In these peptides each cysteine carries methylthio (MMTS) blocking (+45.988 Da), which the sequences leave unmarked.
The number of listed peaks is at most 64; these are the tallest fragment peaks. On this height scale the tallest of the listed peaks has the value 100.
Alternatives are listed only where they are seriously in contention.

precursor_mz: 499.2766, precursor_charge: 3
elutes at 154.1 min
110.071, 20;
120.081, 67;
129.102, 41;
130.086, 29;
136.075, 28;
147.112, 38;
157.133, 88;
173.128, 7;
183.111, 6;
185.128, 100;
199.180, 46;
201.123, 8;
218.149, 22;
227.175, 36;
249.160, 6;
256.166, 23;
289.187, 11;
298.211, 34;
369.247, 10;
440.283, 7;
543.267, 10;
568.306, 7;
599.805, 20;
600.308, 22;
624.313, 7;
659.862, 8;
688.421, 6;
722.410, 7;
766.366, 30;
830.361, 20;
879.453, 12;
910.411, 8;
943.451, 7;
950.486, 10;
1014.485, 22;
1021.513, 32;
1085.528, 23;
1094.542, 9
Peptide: IAILAAISAM[Oxidation]VDAAK with a sodium ion in place of a proton (+21.982 Da) (unlocalised) (prob. 0.90)
Source protein: Elongation factor 3A (YEF3, P16521); Location: 147-161; Organism: Saccharomyces cerevisiae; Precursor neutral mass: 1494.808 Da
Peaks accounted for: 129.10: y1-H2O, 130.09: y1-NH3, 147.11: y1, 157.13: a2, 185.13: b2, 199.18: internal-IL-CO, 201.12: y2-NH3, 218.15: y2, 227.18: internal-IL, 256.17: internal-LAA, 289.19: y3, 298.21: b3, 369.25: internal-AILA, 543.27: y11^2, 599.81: y12^2, 600.31: y12^2 13C, 766.37: y8-CH4SO, 830.36: y8, 879.45: y9-CH4SO, 943.45: y9, 950.49: y10-CH4SO, 1014.49: y10, 1085.53: y11

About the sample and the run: Biological source: Saccharomyces cerevisiae. Conditions of this sample: material: whole cell lysate, affinity pulldown eluate; medium: YPD; time: mid-exponential phase. Protease: trypsin. What were the spectra measured on? Q Exactive.